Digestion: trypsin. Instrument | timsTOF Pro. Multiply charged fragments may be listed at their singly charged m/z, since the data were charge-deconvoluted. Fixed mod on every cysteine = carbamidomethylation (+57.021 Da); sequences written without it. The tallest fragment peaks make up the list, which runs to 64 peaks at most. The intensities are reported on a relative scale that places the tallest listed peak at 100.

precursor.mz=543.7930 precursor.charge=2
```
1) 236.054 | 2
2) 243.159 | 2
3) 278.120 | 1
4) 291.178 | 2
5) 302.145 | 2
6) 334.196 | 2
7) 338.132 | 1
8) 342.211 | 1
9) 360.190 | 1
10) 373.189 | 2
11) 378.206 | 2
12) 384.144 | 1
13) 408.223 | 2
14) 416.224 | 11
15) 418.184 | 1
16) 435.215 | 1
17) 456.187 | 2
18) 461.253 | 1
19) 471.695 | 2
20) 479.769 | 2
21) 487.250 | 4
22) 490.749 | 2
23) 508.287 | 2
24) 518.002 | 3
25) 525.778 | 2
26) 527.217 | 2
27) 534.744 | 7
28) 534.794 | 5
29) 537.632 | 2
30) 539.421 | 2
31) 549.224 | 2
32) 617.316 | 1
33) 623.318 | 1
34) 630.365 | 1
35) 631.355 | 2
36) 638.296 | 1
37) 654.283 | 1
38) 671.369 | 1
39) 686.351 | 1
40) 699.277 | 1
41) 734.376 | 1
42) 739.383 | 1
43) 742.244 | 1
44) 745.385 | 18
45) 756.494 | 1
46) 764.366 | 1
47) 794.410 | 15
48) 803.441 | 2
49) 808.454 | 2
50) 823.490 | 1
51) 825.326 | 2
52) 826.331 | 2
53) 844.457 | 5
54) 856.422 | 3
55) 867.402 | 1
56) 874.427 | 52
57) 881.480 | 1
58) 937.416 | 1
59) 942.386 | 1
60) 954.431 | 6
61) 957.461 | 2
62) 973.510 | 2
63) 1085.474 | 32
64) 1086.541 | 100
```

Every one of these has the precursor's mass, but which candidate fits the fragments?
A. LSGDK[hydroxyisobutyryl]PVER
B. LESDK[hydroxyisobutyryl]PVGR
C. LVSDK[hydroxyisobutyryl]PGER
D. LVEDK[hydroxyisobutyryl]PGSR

D (LVEDK[hydroxyisobutyryl]PGSR).

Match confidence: 0.90
Matched peaks: 302.145 = y3-NH3; 373.189 = y6^2; 416.224 = y4; 487.250 = y8^2; 534.794 = parent-H2O^2; 630.365 = y5; 671.369 = b5; 745.385 = y6; 856.422 = y7-H2O; 874.427 = y7; 973.510 = y8